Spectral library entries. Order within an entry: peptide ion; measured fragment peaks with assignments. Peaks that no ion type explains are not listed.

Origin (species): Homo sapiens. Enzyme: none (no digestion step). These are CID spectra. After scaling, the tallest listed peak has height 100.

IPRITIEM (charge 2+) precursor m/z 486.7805
150.058 10 y1
261.090 33 y2-H2O
279.101 10 y2
367.245 5 b3
392.187 4 y3
403.249 7 b7-H2O^2+
412.255 47 b7^2+
421.234 9 y7-H2O^2+
430.239 11 y7^2+
581.378 17 b5
694.461 69 b6
710.419 18 internal PRITIE
823.504 100 b7
841.459 3 y7-H2O
859.471 10 y7
Certainty: 0.99

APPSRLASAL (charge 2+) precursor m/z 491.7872
141.102 4 a2
169.097 10 b2
203.140 15 y2
290.171 9 y3
361.208 4 y4
381.717 13 b8-H2O^2+
390.722 44 b8^2+
407.743 14 y8^2+
417.236 34 b9-H2O^2+
426.242 79 b9^2+
447.264 7 y9-H2O^2+
456.270 32 y9^2+
622.369 6 b6
630.387 4 y6
665.410 43 a7
693.405 25 b7
762.428 9 b8-H2O
780.439 38 b8
814.480 100 y8
834.447 4 b9-NH3
851.473 11 b9
Certainty: 0.99

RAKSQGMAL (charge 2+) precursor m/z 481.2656
200.151 3 a2
203.139 20 y2
228.146 12 b2
260.106 6 internal GMA
273.119 3 internal SQG
356.240 38 b3
371.195 17 b7-H2O^2+
371.687 17 b7-NH3^2+
380.200 17 b7^2+
404.161 4 internal SQGM
406.713 100 b8-H2O^2+
407.210 42 b8-NH3^2+
415.718 39 b8^2+
425.261 13 b4-H2O
443.272 9 b4
571.332 32 b5
606.291 4 y6
628.353 15 b6
734.390 4 y7
742.363 4 b7-NH3
759.393 42 b7
805.429 3 y8
830.429 6 b8
Certainty: 0.99